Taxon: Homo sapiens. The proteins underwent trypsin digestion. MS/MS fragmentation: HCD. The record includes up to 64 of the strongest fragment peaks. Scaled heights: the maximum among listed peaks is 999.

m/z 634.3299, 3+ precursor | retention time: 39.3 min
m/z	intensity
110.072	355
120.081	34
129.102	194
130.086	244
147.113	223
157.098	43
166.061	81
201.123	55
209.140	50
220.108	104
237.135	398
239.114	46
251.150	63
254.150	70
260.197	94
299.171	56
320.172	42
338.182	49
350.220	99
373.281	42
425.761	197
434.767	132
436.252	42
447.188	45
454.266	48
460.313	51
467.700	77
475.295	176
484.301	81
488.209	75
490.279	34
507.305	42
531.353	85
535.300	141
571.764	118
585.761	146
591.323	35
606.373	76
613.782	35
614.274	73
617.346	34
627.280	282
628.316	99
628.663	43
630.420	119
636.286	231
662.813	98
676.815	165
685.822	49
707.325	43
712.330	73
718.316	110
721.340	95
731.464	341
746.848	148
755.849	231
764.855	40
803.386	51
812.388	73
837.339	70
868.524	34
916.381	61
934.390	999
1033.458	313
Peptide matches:
#1 PSFDRDTDVHTVASLLK | 0.99
Formula: C83H133N23O28 | Error: -0.6 ppm | Intensity explained: 78% | Observed mass: 1899.968 Da
Annotation:
110.072 → imm H
120.081 → imm F
129.102 → y1-H2O
130.086 → y1-NH3
147.113 → y1
157.098 → a2
201.123 → int(TV)
209.140 → int(VH-CO)
237.135 → int(VH)
239.114 → int(HT)
260.197 → y2
320.172 → int(VHT-H2O)
338.182 → int(VHT)
373.281 → y3
425.761 → y8-H2O²⁺
434.767 → y8²⁺
447.188 → b4
460.313 → y4
467.700 → b8²⁺
475.295 → y9-H2O²⁺
484.301 → y9²⁺
488.209 → int(DRDT)
531.353 → y5
585.761 → b10²⁺
627.280 → b11-H2O²⁺
630.420 → y6
636.286 → b11²⁺
676.815 → b12-H2O²⁺
685.822 → b12²⁺
712.330 → b13-H2O²⁺
718.316 → b6
721.340 → b13²⁺
731.464 → y7
755.849 → b14-H2O²⁺
764.855 → b14²⁺
812.388 → b15-H2O²⁺
868.524 → y8
916.381 → b8-H2O
934.390 → b8
1033.458 → b9